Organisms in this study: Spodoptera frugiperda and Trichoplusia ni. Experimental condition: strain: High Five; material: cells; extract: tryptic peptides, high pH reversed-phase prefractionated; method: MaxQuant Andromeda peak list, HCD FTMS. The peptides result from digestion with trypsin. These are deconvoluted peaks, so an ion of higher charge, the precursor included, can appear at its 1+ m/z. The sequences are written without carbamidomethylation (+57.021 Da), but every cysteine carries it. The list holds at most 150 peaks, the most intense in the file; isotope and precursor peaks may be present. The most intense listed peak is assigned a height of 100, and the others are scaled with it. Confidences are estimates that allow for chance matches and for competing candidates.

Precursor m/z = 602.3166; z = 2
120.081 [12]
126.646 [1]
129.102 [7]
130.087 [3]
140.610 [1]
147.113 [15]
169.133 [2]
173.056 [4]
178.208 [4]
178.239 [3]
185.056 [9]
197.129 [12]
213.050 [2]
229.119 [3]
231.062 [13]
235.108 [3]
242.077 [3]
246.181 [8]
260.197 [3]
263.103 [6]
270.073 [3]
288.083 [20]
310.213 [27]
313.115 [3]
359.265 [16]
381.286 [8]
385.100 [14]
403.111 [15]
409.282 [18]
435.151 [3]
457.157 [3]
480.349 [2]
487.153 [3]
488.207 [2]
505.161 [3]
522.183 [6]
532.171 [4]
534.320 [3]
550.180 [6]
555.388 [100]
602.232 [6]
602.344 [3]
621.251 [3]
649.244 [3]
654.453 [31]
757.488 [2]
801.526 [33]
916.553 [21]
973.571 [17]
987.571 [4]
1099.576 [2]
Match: DN(deam)GDFVPVLVK, strong, 95%
Molecular formula: C55H86N12O18; Precursor error: +0.3 ppm; Intensity explained: 86%; Bond coverage: 8 of 10; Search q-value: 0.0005; From protein: 10 kDa heat shock protein, mitochondrial (Hsp10, A0A7G9U7K3); Location: 56-66; Species: Trichoplusia ni; Order taken from the database: D1-N2, P7-V8
Fragment annotation:
imm F: 120.081
y1-H2O: 129.102
y1-NH3: 130.087
y1: 147.113
int(VP-CO): 169.133
int(N(deam)G): 173.056
int(VP): 197.129
b2-H2O: 213.050
b2: 231.062
int(DF-CO): 235.108
y2: 246.181
int(DF): 263.103
b3-H2O: 270.073
b3: 288.083
int(PVL): 310.213
y3: 359.265
b4-H2O: 385.100
b4: 403.111
int(VPVL): 409.282
int(N(deam)GDF): 435.151
a5: 522.183
b5-H2O: 532.171
b5: 550.180
y5: 555.388
a6: 621.251
b6: 649.244
y6: 654.453
y7: 801.526
y8: 916.553
y9: 973.571